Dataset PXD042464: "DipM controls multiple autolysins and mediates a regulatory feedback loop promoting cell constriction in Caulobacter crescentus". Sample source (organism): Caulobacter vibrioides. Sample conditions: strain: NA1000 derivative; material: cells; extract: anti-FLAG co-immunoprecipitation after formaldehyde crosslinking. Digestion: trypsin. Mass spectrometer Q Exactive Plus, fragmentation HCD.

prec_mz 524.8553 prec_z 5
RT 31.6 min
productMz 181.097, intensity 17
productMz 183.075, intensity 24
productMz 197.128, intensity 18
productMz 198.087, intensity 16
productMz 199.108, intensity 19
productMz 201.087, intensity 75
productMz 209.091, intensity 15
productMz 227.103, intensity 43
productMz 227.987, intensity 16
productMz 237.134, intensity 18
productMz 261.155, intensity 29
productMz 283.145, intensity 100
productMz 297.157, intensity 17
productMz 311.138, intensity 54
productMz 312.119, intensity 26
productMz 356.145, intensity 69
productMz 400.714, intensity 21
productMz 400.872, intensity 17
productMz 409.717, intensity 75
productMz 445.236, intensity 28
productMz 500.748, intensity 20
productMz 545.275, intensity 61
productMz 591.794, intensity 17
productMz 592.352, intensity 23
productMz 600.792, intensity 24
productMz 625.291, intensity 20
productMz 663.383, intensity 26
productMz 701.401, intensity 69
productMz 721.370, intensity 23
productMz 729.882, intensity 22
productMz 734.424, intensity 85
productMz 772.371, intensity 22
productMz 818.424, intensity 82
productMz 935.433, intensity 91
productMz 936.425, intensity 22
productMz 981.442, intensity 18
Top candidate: FYFKGEYPEEIQAEAPSHHVNK
P(correct): 0.90
Chemical formula: C121H170N30O36; Precursor error: +0.3 ppm; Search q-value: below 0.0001; Taxon: Caulobacter vibrioides; Residues the ladder does not order: F1-Y2, F3-E6, P8-Q12, A13-E14, S17-V20, N21-K22
Annotated peaks: 261.155 [y2] | 721.370 [y6] | 818.424 [y7] | 409.717 [y7^2] | 445.236 [y8^2] | 297.157 [y8^3] | 545.275 [y10^2] | 311.138 [b2] | 772.371 [b6] | 935.433 [b7] | 400.714 [y7-18^2] | 500.748 [y9-18^2] | 600.792 [y11-17^2] | 283.145 [a2] | 183.075 [int AE-18] | 199.108 [int PE-28] | 201.087 [int AE] | 209.091 [int PE-18] | 227.103 [int PE] | 237.134 [int HV] | 356.145 [int PEE]